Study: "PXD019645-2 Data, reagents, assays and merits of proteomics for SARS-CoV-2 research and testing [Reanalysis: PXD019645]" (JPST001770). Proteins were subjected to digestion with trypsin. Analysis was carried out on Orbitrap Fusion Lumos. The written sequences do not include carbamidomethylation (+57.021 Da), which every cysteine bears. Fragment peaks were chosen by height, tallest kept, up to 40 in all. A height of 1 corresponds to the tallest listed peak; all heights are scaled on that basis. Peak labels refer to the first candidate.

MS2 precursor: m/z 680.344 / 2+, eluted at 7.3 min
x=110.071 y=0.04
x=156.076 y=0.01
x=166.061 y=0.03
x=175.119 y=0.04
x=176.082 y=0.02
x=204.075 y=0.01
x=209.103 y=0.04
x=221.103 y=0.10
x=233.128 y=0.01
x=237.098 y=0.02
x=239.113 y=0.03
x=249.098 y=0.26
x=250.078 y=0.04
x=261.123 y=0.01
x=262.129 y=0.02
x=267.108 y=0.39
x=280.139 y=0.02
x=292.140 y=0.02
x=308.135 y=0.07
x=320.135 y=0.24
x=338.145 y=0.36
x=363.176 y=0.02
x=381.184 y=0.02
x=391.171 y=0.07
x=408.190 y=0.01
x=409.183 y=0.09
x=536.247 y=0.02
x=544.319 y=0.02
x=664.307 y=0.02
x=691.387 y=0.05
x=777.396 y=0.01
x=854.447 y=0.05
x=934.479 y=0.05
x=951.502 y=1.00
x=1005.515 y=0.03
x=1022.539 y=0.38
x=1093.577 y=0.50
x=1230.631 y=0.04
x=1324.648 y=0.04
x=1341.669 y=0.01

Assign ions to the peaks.
y1 175.12
y4 544.32
y5 691.39
y6 854.45
y7 951.50
y8 1022.54
y9 1093.58
y10 1230.63
b2 267.11
b3 338.15
b4 409.18
y7-NH3 934.48
y8-NH3 1005.52
b2-H2O 249.10
b3-H2O 320.14
b4-H2O 391.17
a2 239.11
int. HA 209.10
int. PY-CO 233.13
int. PY 261.12
int. HAA 280.14
int. PYF 408.19
int. PYFQ 536.25
int. PYFQQ 664.31
int. PYFQQL 777.40
immonium H 110.07

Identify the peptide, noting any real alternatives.
EHAAPYFQQLR (99%)

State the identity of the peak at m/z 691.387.
mz=691.387; ion=y5; description=the last 5 residues (FQQLR), charge 1+